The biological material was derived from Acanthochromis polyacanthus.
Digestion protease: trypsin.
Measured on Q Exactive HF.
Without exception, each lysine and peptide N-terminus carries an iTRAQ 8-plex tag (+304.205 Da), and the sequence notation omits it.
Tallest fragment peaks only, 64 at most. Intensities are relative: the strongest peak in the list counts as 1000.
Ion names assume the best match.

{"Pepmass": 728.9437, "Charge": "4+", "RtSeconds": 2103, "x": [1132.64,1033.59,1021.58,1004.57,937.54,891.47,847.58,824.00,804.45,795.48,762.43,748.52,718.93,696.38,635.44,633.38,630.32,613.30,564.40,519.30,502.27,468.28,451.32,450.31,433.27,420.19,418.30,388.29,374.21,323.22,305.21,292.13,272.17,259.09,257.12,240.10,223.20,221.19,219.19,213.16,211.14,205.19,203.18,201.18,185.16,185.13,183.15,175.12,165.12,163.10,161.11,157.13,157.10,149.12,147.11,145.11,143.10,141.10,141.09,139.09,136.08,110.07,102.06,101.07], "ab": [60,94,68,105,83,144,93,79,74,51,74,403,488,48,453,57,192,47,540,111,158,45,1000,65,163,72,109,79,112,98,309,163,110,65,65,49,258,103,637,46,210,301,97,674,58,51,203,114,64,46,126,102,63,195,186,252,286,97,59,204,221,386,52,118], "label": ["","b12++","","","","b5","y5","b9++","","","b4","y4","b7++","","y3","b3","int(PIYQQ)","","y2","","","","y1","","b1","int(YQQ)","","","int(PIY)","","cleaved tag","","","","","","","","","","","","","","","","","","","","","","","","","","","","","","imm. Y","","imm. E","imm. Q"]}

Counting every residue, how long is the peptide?
Number of residues: 17.

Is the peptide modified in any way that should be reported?
Nope.

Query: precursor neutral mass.
Neutral mass = 4 × (m/z − 1.00728) = 2911.746 Da.

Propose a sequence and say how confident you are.
QSLEELKPIYQQVLAIK, confident, 99%

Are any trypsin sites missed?
None were missed.